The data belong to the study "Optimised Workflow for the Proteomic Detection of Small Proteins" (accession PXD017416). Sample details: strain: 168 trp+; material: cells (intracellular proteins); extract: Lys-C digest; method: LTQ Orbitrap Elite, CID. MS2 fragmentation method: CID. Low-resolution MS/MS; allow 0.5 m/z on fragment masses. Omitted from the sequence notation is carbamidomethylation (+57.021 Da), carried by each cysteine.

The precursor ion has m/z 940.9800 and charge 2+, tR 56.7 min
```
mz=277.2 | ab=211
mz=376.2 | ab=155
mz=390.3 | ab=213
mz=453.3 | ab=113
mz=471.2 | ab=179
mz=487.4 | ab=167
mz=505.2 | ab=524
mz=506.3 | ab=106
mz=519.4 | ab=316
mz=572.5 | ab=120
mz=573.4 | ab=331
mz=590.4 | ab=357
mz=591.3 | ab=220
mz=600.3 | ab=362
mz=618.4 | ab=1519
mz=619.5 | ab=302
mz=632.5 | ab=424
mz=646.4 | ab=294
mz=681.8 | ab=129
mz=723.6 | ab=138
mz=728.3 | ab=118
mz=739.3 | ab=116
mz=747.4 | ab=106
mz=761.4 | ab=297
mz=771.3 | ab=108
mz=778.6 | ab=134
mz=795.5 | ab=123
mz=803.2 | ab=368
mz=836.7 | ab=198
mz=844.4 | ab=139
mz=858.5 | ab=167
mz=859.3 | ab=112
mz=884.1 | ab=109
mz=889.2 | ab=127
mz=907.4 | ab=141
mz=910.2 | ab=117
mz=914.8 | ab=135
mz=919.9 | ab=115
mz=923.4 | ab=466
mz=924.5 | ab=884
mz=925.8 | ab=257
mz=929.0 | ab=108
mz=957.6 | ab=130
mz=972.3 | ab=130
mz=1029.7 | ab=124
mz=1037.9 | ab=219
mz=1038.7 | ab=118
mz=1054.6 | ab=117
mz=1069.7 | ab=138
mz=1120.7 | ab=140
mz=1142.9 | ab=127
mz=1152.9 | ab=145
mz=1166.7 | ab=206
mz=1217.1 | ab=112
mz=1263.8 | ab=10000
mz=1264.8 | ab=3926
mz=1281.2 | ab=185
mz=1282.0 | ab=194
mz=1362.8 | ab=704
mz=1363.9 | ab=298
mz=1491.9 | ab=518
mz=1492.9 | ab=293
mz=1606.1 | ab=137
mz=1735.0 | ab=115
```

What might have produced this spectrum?
FEIEVPEIYDGTVELK, probability 0.99

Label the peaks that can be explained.
277.2 -> b2 | 390.3 -> b3 | 519.4 -> b4 | 590.4 -> a5 | 600.3 -> b5-H2O | 618.4 -> b5 | 619.5 -> b5 iso1 | 632.5 -> y11++ | 646.4 -> y6 | 761.4 -> y7 | 803.2 -> y14++ | 924.5 -> y8 | 957.6 -> b8 | 1120.7 -> b9 | 1166.7 -> y10 | 1263.8 -> y11 | 1264.8 -> y11 iso1 | 1362.8 -> y12 | 1363.9 -> y12 iso1 | 1491.9 -> y13 | 1735.0 -> b15

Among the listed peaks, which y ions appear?
y6, y7, y8, y10, y11, y12, y13 and y14.

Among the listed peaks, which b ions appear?
b2, b3, b4, b5, b8, b9 and b15.